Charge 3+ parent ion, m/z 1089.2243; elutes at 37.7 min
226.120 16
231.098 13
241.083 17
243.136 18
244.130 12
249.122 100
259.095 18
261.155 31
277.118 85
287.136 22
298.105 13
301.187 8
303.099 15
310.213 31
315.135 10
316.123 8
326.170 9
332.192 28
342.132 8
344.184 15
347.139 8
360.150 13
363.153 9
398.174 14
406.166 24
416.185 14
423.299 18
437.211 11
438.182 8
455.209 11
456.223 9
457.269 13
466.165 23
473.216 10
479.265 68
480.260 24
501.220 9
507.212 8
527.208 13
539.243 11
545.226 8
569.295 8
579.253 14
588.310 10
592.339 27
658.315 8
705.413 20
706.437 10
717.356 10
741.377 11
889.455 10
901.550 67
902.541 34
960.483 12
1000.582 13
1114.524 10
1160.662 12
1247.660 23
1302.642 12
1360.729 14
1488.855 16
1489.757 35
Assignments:
a2: 249.122
b2: 277.118
y4: 479.265
y8: 901.550
int PVL: 310.213
y2: 261.155
y3: 332.192
y5: 592.339
b3: 406.166
y11: 1247.660
int TGQ: 287.136
int EL: 243.136
int PVLI: 423.299
y13: 1488.855
int ELT: 344.184
int ET: 231.098
y10: 1160.662
y2-NH3: 244.130
int ELT-H2O: 326.170
int C(cam)VPV: 456.223
int LEEE: 501.220
int SC(cam)V: 347.139
b4: 507.212
First choice: FEETGQELTELLEEEKLSC(cam)VPVLIFANK 0.90
PTMs: carbamidomethylation on C19
Formula: C146H233N33O49S
Precursor neutral mass: 3264.651 Da
Order not fixed by the main ion series: F1-E2, G5-E15, K16-L17, C19-V20, P21-L23, N27-K28

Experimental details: Sample species: Mus musculus. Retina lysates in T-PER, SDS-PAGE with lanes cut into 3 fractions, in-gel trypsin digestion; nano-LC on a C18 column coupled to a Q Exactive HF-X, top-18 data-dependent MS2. Sample conditions: strain: C57BL/6J; material: retina; extract: global proteome (no glycan enrichment). Digestion enzyme: trypsin.